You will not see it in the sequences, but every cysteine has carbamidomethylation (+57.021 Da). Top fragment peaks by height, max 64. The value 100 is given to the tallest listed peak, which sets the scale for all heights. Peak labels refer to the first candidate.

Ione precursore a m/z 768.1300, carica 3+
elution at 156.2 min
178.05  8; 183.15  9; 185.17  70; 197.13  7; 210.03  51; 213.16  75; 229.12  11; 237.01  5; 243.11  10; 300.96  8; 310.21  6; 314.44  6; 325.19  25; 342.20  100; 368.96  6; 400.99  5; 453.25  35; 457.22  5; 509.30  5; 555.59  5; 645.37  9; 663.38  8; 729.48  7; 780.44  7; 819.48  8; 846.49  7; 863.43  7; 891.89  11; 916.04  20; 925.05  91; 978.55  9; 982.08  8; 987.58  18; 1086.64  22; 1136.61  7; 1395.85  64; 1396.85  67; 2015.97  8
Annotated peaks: y6 = 729.48 | y8 = 987.58 | y9 = 1086.64 | y12 = 1395.85 | y14(2+) = 819.48 | b2 = 213.16 | b3 = 342.20 | y16-NH3(2+) = 916.04 | a2 = 185.17 | internal VE = 229.12 | internal NQ = 243.11 | internal PLV = 310.21 | internal PLN = 325.19 | internal PLNQ = 453.25 | y12 iso1 = 1396.85
Suggested sequence: IVEIPLNQPLVVEEVIELKK 90%
Modifications: none | Chemical formula: C107H184N24O31 | Precursor error: +5.3 ppm | Protein's organism: Caenorhabditis elegans

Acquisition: Species of origin: Caenorhabditis elegans. Recorded for this sample: material: whole worms; extract: tryptic digest of worm lysate. Cleaved with trypsin. Measured on Q Exactive.